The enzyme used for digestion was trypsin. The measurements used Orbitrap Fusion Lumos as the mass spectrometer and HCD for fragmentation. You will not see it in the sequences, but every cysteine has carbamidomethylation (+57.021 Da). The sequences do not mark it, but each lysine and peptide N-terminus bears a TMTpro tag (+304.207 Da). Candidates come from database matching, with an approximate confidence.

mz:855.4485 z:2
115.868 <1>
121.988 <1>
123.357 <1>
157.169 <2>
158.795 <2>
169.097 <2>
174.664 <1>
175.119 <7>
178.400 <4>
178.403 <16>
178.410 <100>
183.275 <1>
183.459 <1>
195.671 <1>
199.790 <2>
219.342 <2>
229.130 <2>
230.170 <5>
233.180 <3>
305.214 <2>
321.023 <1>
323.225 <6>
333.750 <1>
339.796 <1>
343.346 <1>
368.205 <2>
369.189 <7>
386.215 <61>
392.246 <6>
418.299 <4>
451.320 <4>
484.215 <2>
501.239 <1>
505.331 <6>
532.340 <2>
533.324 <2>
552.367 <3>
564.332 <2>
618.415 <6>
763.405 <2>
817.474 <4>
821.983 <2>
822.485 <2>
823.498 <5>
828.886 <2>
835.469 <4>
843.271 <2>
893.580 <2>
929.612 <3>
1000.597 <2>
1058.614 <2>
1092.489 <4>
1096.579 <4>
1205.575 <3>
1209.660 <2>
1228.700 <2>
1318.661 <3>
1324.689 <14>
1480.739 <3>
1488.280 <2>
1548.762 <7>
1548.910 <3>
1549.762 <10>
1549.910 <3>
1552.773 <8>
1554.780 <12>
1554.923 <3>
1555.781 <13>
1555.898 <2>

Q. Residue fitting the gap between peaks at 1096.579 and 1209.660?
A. The distance between the peaks is 113.081, which fits the residue mass of leucine or isoleucine (L/I), 113.084.

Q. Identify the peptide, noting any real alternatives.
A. SLIGCFNLDPNR (99%)

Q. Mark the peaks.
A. {"y1": 175.119, "whole tag": 305.214, "y3-H2O": 368.205, "y3-NH3": 369.189, "y3": 386.215, "b1": 392.246, "y4-NH3": 484.215, "y4": 501.239, "b2": 505.331, "b3": 618.415, "b5": 835.469, "y9": 1092.489, "b7": 1096.579, "y10": 1205.575, "b8": 1209.660, "y11": 1318.661, "b9": 1324.689}